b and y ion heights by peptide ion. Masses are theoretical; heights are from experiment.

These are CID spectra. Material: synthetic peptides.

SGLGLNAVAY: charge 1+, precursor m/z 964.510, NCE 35
[
315.166 | 1 (b4),
352.187 | 1 (y3),
423.224 | 1 (y4),
428.250 | 7 (b5),
537.267 | 8 (y5),
542.293 | 10 (b6),
613.330 | 26 (b7),
650.351 | 10 (y6),
707.372 | 4 (y7),
712.399 | 100 (b8),
783.436 | 98 (b9),
820.456 | 6 (y8),
877.478 | 1 (y9)
]

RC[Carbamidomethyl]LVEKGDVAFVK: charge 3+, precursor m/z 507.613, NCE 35
[
147.113 | 4 (y1),
159.073 | 1 (b2^2),
197.128 | 1 (y3^2),
246.181 | 10 (y2),
265.149 | 4 (b4^2),
282.181 | 2 (y5^2),
317.139 | 6 (b2),
329.671 | 2 (b5^2),
368.205 | 2 (y7^2),
393.250 | 8 (y3),
422.229 | 28 (b7^2),
430.223 | 37 (b3),
432.253 | 26 (y8^2),
464.287 | 19 (y4),
479.742 | 60 (b8^2),
496.774 | 13 (y9^2),
529.277 | 72 (b9^2),
529.292 | 72 (b4),
546.308 | 5 (y10^2),
563.355 | 31 (y5),
564.795 | 24 (b10^2),
602.850 | 7 (y11^2),
638.329 | 59 (b11^2),
658.334 | 100 (b5),
678.382 | 19 (y6),
682.866 | 6 (y12^2),
687.864 | 26 (b12^2),
735.404 | 93 (y7),
786.429 | 12 (b6),
843.451 | 3 (b7),
863.499 | 10 (y8),
958.477 | 6 (b8),
992.541 | 4 (y9),
1057.546 | 2 (b9),
1091.609 | 1 (y10),
1128.583 | 1 (b10),
1204.694 | 1 (y11),
1275.651 | 1 (b11)
]

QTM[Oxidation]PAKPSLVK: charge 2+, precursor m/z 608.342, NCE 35
[
230.114 | 8 (b2),
246.181 | 5 (y2),
272.179 | 2 (y5^2),
336.226 | 1 (y6^2),
337.171 | 1 (b6^2),
359.265 | 19 (y3),
371.745 | 3 (y7^2),
377.149 | 16 (b3),
420.271 | 6 (y8^2),
474.202 | 3 (b4),
485.755 | 11 (b9^2),
493.789 | 42 (y9^2),
535.289 | 24 (b10^2),
543.350 | 54 (y5),
544.313 | 29 (y10^2),
545.239 | 10 (b5),
671.445 | 12 (y6),
673.334 | 7 (b6),
742.482 | 4 (y7),
770.387 | 1 (b7),
839.535 | 100 (y8),
857.419 | 2 (b8),
970.503 | 9 (b9),
986.570 | 20 (y9),
1069.571 | 16 (b10),
1087.618 | 2 (y10)
]

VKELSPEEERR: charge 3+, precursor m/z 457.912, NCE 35
[
166.114 | 2 (y2^2),
175.119 | 1 (y1),
228.171 | 4 (b2),
230.635 | 2 (y3^2),
279.168 | 1 (b5^2),
295.156 | 2 (y4^2),
327.695 | 1 (b6^2),
331.220 | 1 (y2),
357.213 | 3 (b3),
359.678 | 1 (y5^2),
392.216 | 1 (b7^2),
408.204 | 1 (y6^2),
451.720 | 9 (y7^2),
460.263 | 1 (y3),
470.297 | 1 (b4),
508.262 | 16 (y8^2),
521.259 | 1 (b9^2),
557.329 | 1 (b5),
572.783 | 100 (y9^2),
589.305 | 1 (y4),
599.309 | 1 (b10^2),
636.831 | 8 (y10^2),
654.382 | 1 (b6),
783.425 | 1 (b7),
815.401 | 1 (y6),
912.467 | 1 (b8),
1041.510 | 1 (b9)
]

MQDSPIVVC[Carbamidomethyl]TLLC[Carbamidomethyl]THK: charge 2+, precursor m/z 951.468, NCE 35
[
284.172 | 1 (y2),
375.133 | 3 (b3),
385.219 | 6 (y3),
462.165 | 10 (b4),
545.250 | 14 (y4),
559.218 | 5 (b5),
566.286 | 1 (y9^2),
615.820 | 6 (y10^2),
658.334 | 15 (y5),
672.302 | 21 (b6),
672.362 | 21 (y11^2),
720.889 | 51 (y12^2),
764.405 | 43 (y13^2),
771.371 | 30 (b7),
771.418 | 30 (y6),
821.918 | 18 (y14^2),
870.439 | 18 (b8),
872.466 | 16 (y7),
878.415 | 10 (b15^2),
885.948 | 9 (y15^2),
1030.470 | 3 (b9),
1032.496 | 71 (y8),
1131.517 | 100 (b10),
1131.565 | 100 (y9),
1230.633 | 54 (y10),
1244.601 | 9 (b11),
1343.717 | 8 (y11),
1357.685 | 3 (b12),
1440.770 | 71 (y12),
1517.716 | 3 (b13),
1527.802 | 9 (y13),
1618.764 | 1 (b14),
1642.829 | 11 (y14),
1755.823 | 6 (b15)
]

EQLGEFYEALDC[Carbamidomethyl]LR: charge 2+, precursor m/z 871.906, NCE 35
[
258.108 | 2 (b2),
288.203 | 4 (y2),
371.193 | 3 (b3),
428.214 | 3 (b4),
448.234 | 30 (y3),
520.247 | 2 (y8^2),
557.257 | 6 (b5),
563.261 | 76 (y4),
593.782 | 2 (y9^2),
658.303 | 7 (y10^2),
676.345 | 46 (y5),
704.325 | 11 (b6),
743.356 | 26 (y12^2),
747.382 | 71 (y6),
807.385 | 10 (y13^2),
876.424 | 4 (y7),
996.431 | 10 (b8),
1039.488 | 100 (y8),
1067.468 | 11 (b9),
1180.552 | 19 (b10),
1186.556 | 89 (y9),
1295.579 | 9 (b11),
1315.599 | 15 (y10),
1372.620 | 37 (y11),
1455.610 | 2 (b12),
1485.704 | 18 (y12),
1568.694 | 6 (b13),
1613.763 | 1 (y13)
]

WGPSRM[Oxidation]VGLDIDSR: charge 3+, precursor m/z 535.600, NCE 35
[
175.119 | 2 (y1),
189.093 | 1 (y3^2),
244.108 | 11 (b2),
262.151 | 52 (y2),
341.161 | 1 (b3),
359.690 | 4 (y6^2),
366.168 | 9 (b6^2),
377.178 | 20 (y3),
388.201 | 4 (y7^2),
415.703 | 19 (b7^2),
428.193 | 2 (b4),
444.213 | 7 (b8^2),
490.262 | 28 (y4),
500.755 | 26 (b9^2),
511.253 | 4 (y9^2),
558.269 | 23 (b10^2),
584.294 | 2 (b5),
589.303 | 5 (y10^2),
605.289 | 51 (y5),
632.819 | 18 (y11^2),
672.324 | 99 (b12^2),
681.346 | 100 (y12^2),
709.856 | 64 (y13^2),
718.373 | 16 (y6),
731.329 | 2 (b6),
775.394 | 30 (y7),
830.398 | 3 (b7),
874.463 | 3 (y8),
887.419 | 2 (b8),
1000.503 | 2 (b9),
1021.498 | 1 (y9),
1115.530 | 1 (b10),
1177.599 | 1 (y10),
1264.631 | 1 (y11)
]

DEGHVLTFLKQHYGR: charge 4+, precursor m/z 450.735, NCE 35
[
220.779 | 1 (y5^3),
232.140 | 9 (y2),
245.077 | 18 (b2),
263.477 | 36 (y6^3),
266.635 | 3 (y4^2),
269.616 | 1 (b5^2),
302.098 | 2 (b3),
330.664 | 3 (y5^2),
376.682 | 100 (b7^2),
383.877 | 21 (y9^3),
395.204 | 51 (y3),
439.157 | 8 (b4),
450.217 | 1 (b8^2),
451.254 | 8 (y7^2),
454.594 | 13 (y11^3),
469.246 | 4 (b12^3),
500.281 | 48 (y12^3),
506.759 | 1 (b9^2),
523.600 | 12 (b13^3),
532.263 | 17 (y4),
538.226 | 12 (b5),
542.607 | 2 (b14^3),
562.302 | 22 (y14^3),
570.806 | 2 (b10^2),
575.312 | 49 (y9^2),
631.854 | 20 (y10^2),
651.310 | 9 (b6),
660.321 | 17 (y5),
681.388 | 37 (y11^2),
703.365 | 10 (b12^2),
752.357 | 7 (b7),
778.428 | 1 (y13^2),
788.416 | 3 (y6),
813.407 | 1 (b14^2),
899.426 | 2 (b8),
901.500 | 1 (y7),
1012.510 | 1 (b9),
1048.569 | 1 (y8),
1140.605 | 1 (b10),
1149.616 | 1 (y9),
1268.663 | 1 (b11)
]

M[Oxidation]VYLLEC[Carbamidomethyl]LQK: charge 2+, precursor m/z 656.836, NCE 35
[
247.111 | 25 (b2),
275.171 | 4 (y2),
339.168 | 1 (y5^2),
388.255 | 4 (y3),
395.710 | 1 (y6^2),
410.174 | 47 (b3),
452.252 | 1 (y7^2),
523.258 | 23 (b4),
533.784 | 4 (y8^2),
548.286 | 26 (y4),
583.318 | 3 (y9^2),
636.343 | 34 (b5),
677.329 | 59 (y5),
765.385 | 16 (b6),
790.413 | 65 (y6),
903.497 | 59 (y7),
925.416 | 5 (b7),
1038.500 | 10 (b8),
1066.560 | 100 (y8),
1165.629 | 3 (y9),
1166.558 | 22 (b9)
]

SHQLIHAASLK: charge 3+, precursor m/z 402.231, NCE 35
[
147.113 | 18 (y1),
174.118 | 1 (y3^2),
177.082 | 1 (b3^2),
225.098 | 90 (b2),
245.155 | 1 (y5^2),
260.197 | 4 (y2),
290.166 | 1 (b5^2),
313.685 | 85 (y6^2),
347.229 | 8 (y3),
353.157 | 13 (b3),
358.696 | 92 (b6^2),
394.214 | 27 (b7^2),
418.266 | 28 (y4),
429.733 | 24 (b8^2),
466.241 | 34 (b4),
473.249 | 46 (b9^2),
489.303 | 100 (y5),
490.798 | 83 (y9^2),
529.791 | 22 (b10^2),
559.327 | 11 (y10^2),
579.325 | 41 (b5),
626.362 | 37 (y6),
716.384 | 3 (b6),
739.446 | 9 (y7),
787.421 | 1 (b7),
852.530 | 2 (y8),
858.458 | 2 (b8),
945.490 | 3 (b9),
980.589 | 1 (y9)
]